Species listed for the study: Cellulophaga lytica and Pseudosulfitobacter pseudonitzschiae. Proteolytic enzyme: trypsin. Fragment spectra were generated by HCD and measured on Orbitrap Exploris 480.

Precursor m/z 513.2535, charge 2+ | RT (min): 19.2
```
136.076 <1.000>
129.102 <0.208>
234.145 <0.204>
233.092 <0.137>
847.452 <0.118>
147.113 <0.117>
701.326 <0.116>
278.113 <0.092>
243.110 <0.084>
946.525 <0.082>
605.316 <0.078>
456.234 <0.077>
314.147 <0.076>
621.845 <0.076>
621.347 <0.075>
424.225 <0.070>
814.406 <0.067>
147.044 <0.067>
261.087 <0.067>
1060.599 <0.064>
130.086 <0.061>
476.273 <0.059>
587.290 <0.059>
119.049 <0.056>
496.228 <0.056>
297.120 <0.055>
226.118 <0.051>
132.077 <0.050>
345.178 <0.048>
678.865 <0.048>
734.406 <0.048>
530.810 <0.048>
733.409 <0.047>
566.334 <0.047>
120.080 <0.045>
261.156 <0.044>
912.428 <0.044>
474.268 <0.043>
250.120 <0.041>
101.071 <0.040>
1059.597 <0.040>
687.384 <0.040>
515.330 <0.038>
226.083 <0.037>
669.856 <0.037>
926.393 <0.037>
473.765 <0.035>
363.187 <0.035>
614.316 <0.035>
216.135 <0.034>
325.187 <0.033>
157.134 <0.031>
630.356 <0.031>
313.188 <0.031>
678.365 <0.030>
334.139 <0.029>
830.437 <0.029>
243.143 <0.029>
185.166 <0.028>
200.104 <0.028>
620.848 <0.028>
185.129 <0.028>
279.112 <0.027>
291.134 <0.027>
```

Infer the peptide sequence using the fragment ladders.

Precursor (2+) at m/z 513.2535: neutral mass 1024.492 Da.

y ions, from the C-terminus, starting at water plus a proton (19.018):
y1 147.113: +128.095 = K
y2 261.156: +114.043 = N
y3 424.225: +163.069 = Y
y4 587.290: +163.065 = Y
y5 701.326: +114.036 = N
y6 814.406: +113.080 = L/I
What remains between the final y ion and the whole peptide (MH+)? 211.09 = a gap consistent with N + P

The steps fix [gap 211.09]LNYYNK, where a mass stands for residues that they leave open. L is written for L/I.

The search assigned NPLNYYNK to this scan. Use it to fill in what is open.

Gap 211.09 -> NP (211.096)
Peptide mass: 1024.498 Da (calculated).

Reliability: 0.90
Assignments: 136.076 is immonium Y, 129.102 is y1-H2O, 147.113 is y1, 701.326 is y5, 456.234 is y7^2+, 424.225 is y3, 814.406 is y6, 130.086 is y1-NH3, 587.290 is y4, 261.156 is y2, 325.187 is b3, 243.143 is y2-H2O
Probable second peptide in the scan: YNQALVNKELESK [z=3] - 234.145 is y2, 278.113 is b2, 363.187 is y3, 476.273 is y4, 605.316 is y5, 733.409 is y6, 847.452 is y7, 946.525 is y8